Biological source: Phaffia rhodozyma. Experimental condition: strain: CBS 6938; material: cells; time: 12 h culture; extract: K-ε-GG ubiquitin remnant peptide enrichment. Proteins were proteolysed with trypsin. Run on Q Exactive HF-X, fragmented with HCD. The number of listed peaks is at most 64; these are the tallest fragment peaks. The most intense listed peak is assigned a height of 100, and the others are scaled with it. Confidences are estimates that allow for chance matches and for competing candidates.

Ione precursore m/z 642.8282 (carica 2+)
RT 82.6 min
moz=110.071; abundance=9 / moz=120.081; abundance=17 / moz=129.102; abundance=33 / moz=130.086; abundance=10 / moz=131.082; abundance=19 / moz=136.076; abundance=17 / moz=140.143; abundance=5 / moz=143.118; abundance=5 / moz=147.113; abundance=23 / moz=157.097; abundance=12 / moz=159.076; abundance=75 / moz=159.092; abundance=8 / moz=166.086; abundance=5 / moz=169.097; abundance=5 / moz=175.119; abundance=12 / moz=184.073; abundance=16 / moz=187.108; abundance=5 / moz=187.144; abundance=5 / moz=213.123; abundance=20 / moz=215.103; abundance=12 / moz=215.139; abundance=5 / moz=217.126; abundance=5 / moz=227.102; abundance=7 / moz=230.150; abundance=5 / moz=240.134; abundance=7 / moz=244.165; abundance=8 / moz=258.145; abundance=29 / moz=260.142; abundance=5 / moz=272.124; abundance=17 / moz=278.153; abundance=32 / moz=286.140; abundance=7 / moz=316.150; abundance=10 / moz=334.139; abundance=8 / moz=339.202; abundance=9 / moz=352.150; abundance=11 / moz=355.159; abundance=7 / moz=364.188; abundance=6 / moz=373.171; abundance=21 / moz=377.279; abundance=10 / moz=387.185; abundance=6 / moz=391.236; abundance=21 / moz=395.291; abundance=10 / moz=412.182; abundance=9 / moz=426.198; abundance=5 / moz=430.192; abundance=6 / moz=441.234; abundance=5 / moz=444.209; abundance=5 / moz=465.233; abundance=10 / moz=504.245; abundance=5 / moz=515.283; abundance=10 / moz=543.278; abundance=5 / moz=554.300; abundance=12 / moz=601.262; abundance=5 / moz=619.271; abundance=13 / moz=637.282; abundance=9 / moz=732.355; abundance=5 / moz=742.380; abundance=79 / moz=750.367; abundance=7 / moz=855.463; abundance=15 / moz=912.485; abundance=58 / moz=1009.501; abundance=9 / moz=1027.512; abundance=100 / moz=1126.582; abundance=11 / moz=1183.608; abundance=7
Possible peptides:
#1 TGVDGITSYIMK: 99%
Modified residues: none
Chemical formula: C56H93N13O19S
Monoisotopic mass: 1283.6431 Da
Mass error: -1.0 ppm
Share of listed intensity explained: 77%
Cleavages seen: 10 of 11
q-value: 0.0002
Organism: Phaffia rhodozyma
Neutral mass: 1283.642 Da
Residues the ladder does not order: T7-S8
Peak assignments:
1027.512 → y(9)
742.380 → y(6)
159.076 → b(2)
912.485 → y(8)
129.102 → y(1)-H2O
278.153 → y(2)
258.145 → b(3)
147.113 → y(1)
391.236 → y(3)
373.171 → b(4)
131.082 → a(2)
136.076 → immonium Y
272.124 → int. GVD
855.463 → y(7)
157.097 → int. GV
554.300 → y(4)
215.103 → int. VD
1126.582 → y(10)
352.150 → int. TSY
465.233 → int. ITSY
515.283 → a(6)
130.086 → y(1)-NH3
1009.501 → y(9)-H2O
412.182 → b(5)-H2O
334.139 → int. TSY-H2O
240.134 → b(3)-H2O
355.159 → b(4)-H2O
286.140 → int. DGI
1183.608 → y(11)
430.192 → b(5)
387.185 → int. DGIT
364.188 → int. SYI
543.278 → b(6)
230.150 → a(3)
187.144 → int. IT-CO
187.108 → int. VD-CO
215.139 → int. IT
260.142 → y(2)-H2O